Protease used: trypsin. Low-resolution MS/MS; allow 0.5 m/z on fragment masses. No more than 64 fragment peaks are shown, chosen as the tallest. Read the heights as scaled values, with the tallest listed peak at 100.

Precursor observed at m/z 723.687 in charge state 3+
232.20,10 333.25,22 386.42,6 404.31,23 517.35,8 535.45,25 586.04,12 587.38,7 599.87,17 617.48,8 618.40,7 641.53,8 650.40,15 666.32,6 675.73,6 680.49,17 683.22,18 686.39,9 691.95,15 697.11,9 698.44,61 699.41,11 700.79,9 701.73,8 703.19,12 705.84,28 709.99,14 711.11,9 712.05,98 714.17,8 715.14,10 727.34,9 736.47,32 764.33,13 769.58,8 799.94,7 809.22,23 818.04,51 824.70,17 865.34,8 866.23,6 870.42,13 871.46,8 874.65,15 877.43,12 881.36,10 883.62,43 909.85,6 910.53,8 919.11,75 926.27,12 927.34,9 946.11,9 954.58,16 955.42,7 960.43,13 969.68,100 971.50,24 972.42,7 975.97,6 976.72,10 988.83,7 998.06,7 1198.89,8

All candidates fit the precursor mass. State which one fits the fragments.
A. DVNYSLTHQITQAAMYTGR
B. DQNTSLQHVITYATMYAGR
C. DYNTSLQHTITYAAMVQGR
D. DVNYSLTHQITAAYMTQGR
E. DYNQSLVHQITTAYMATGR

E - DYNQSLVHQITTAYMATGR.

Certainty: 99%
Annotation: 232.20: y2, 333.25: y3, 404.31: y4, 535.45: y5, 698.44: y6, 870.42: y8, 971.50: y9, 675.73: y12(2+), 946.11: y17(2+), 599.87: b10(2+), 650.40: b11(2+), 700.79: b12(2+), 736.47: b13(2+), 818.04: b14(2+), 883.62: b15(2+), 919.11: b16(2+), 969.68: b17(2+), 998.06: b18(2+), 386.42: y4-H2O, 517.35: y5-H2O, 666.32: y12-H2O(2+), 641.53: b11-H2O(2+), 691.95: b12-H2O(2+), 874.65: b15-H2O(2+), 699.41: y6 iso1, 871.46: y8 iso1, 972.42: y9 iso1